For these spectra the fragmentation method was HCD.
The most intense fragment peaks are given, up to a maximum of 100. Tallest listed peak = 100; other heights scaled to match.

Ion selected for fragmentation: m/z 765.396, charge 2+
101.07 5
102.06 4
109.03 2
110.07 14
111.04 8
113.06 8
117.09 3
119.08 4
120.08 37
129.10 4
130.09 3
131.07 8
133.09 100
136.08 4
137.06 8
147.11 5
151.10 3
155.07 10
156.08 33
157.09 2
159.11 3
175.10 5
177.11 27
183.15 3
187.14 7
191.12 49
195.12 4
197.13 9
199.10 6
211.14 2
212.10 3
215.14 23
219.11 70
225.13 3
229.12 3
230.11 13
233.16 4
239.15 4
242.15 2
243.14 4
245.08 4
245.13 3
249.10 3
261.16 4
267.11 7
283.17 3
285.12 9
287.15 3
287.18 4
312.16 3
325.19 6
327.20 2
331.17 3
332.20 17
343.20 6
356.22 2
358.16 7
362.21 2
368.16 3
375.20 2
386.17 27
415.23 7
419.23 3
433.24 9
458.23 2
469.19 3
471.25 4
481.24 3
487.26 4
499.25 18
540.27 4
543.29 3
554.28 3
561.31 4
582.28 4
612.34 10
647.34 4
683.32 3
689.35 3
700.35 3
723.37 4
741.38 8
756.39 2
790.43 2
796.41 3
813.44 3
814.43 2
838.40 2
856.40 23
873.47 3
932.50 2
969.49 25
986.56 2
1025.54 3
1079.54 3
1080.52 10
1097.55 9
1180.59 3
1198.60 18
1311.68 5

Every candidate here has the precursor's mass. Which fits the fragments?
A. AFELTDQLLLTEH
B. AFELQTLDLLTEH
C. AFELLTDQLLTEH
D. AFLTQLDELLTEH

Answer: D (AFLTQLDELLTEH).

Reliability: 99%
Identified fragments: 156.08 (y1+) | 285.12 (y2+) | 386.17 (y3+) | 499.25 (y4+) | 612.34 (y5+) | 741.38 (y6+) | 856.40 (y7+) | 969.49 (y8+) | 1097.55 (y9+) | 1198.60 (y10+) | 1311.68 (y11+) | 219.11 (b2+) | 332.20 (b3+) | 433.24 (b4+) | 561.31 (b5+) | 267.11 (y2-H2O+) | 368.16 (y3-H2O+) | 481.24 (y4-H2O+) | 723.37 (y6-H2O+) | 838.40 (y7-H2O+) | 1079.54 (y9-H2O+) | 1080.52 (y9-NH3+) | 540.27 (y9-H2O++) | 1180.59 (y10-H2O+) | 647.34 (y11-H2O++) | 415.23 (b4-H2O+) | 543.29 (b5-H2O+) | 191.12 (a2+) | 756.39 (precursor-H2O++) | 187.14 (int. LT-CO) | 197.13 (int. LT-H2O) | 212.10 (int. TQ-H2O) | 215.14 (int. LT) | 229.12 (int. LD) | 230.11 (int. TQ) | 233.16 (int. FL-CO) | 242.15 (int. QL) | 245.08 (int. DE) | 261.16 (int. FL) | 325.19 (int. LTQ-H2O) | 343.20 (int. LTQ) | 356.22 (int. ELL) | 358.16 (int. LDE) | 362.21 (int. FLT) | 458.23 (int. TQLD) | 471.25 (int. LDEL) | 101.07 (Imm-Q) | 102.06 (Imm-E) | 110.07 (Imm-H) | 120.08 (Imm-F)